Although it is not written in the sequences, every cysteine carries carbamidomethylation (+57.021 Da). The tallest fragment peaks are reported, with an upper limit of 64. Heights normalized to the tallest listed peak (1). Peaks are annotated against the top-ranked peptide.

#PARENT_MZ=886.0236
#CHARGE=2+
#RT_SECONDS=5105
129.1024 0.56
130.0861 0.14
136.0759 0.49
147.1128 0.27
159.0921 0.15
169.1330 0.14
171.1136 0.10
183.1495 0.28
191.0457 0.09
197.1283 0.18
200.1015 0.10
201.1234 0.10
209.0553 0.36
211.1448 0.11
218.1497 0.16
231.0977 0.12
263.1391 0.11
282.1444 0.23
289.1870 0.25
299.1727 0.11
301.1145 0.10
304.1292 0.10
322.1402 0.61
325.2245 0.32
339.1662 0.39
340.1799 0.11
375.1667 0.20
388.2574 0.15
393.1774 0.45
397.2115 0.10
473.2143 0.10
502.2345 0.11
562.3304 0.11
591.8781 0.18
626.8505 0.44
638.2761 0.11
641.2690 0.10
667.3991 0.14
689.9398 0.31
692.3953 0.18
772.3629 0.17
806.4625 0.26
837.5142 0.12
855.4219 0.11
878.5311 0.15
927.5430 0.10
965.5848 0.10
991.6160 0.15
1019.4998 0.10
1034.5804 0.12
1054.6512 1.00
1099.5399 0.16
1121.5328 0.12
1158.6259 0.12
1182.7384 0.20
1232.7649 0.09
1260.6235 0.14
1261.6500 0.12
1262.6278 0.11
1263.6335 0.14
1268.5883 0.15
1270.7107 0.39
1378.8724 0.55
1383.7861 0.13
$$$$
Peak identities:
m/z 147.11: y1 +K
m/z 218.15: y2 +A
m/z 289.19: y3 +A
m/z 388.26: y4 +V
m/z 1054.65: y10
m/z 1182.74: y11 +K
m/z 591.88: y11++
m/z 1378.87: y13 +PV
m/z 689.94: y13++
m/z 209.06: b2 +E[+21.9819]G
m/z 322.14: b3 +I
m/z 393.18: b4 +A
m/z 927.54: b9
m/z 1270.71: b12 +LTE
m/z 1383.79: b13 +L
m/z 692.40: b13++
m/z 129.10: y1-H2O
m/z 130.09: y1-NH3
m/z 201.12: y2-NH3
m/z 191.05: b2-H2O
m/z 304.13: b3-H2O
m/z 375.17: b4-H2O
m/z 562.33: b11-H2O++
m/z 626.85: b12-H2O++
m/z 169.13: int PV-CO
m/z 171.11: int GI
m/z 183.15: int PI-CO
m/z 197.13: int PV
m/z 211.14: int PI
m/z 231.10: int TE
m/z 325.22: int PVK
Interpretation: EGIAPVKPILTELVAAK, carrying a sodium ion in place of a proton (+21.982 Da) at an undetermined site
Probability: 90%

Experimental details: Species: Segatella baroniae B14. Sample conditions: strain: B14; material: cells; medium: M2-B. Cleavage enzyme: trypsin. Acquisition: HCD on Q Exactive HF.